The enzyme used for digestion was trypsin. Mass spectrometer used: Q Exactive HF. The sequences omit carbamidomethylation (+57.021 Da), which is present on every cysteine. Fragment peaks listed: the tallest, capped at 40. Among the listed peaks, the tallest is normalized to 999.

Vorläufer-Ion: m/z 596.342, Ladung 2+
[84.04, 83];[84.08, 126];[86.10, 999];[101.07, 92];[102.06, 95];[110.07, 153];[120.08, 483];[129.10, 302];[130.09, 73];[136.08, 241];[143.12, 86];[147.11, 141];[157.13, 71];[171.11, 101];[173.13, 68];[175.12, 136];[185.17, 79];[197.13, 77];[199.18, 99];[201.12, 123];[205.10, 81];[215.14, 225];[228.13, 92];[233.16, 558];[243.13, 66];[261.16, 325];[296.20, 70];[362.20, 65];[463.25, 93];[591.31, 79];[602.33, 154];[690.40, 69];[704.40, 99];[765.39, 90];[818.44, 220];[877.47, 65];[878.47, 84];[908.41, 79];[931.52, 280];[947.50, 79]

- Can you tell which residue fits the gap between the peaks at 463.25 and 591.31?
  Peak-to-peak difference 128.06; matches glutamine (Q), residue mass 128.06.

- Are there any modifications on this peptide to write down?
  No, none.

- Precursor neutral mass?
  1190.669 Da; that is (m/z − 1.00728) times 2.

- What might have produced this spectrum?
  LFLNLQTSQK
Est. probability: 99%

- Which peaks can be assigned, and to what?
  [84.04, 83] [Q-17 immonium];[84.08, 126] [K-17 immonium];[86.10, 999] [L/I immonium];[101.07, 92] [Q immonium];[102.06, 95] [unassigned];[110.07, 153] [unassigned];[120.08, 483] [F immonium];[129.10, 302] [y1-18];[130.09, 73] [y1-17];[136.08, 241] [unassigned];[143.12, 86] [unassigned];[147.11, 141] [y1];[157.13, 71] [unassigned];[171.11, 101] [unassigned];[173.13, 68] [unassigned];[175.12, 136] [unassigned];[185.17, 79] [unassigned];[197.13, 77] [unassigned];[199.18, 99] [unassigned];[201.12, 123] [unassigned];[205.10, 81] [unassigned];[215.14, 225] [unassigned];[228.13, 92] [int(LN)];[233.16, 558] [a2];[243.13, 66] [unassigned];[261.16, 325] [b2];[296.20, 70] [unassigned];[362.20, 65] [y3];[463.25, 93] [y4];[591.31, 79] [y5];[602.33, 154] [unassigned];[690.40, 69] [unassigned];[704.40, 99] [y6];[765.39, 90] [unassigned];[818.44, 220] [y7];[877.47, 65] [unassigned];[878.47, 84] [unassigned];[908.41, 79] [unassigned];[931.52, 280] [y8];[947.50, 79] [unassigned]

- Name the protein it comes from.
  Ubiquitin carboxyl-terminal hydrolase 47 (A0A7M7QBM2), residues 209 to 218.

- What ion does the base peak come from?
  Peak m/z 86.10 -> L/I immonium: the immonium ion of leucine or isoleucine.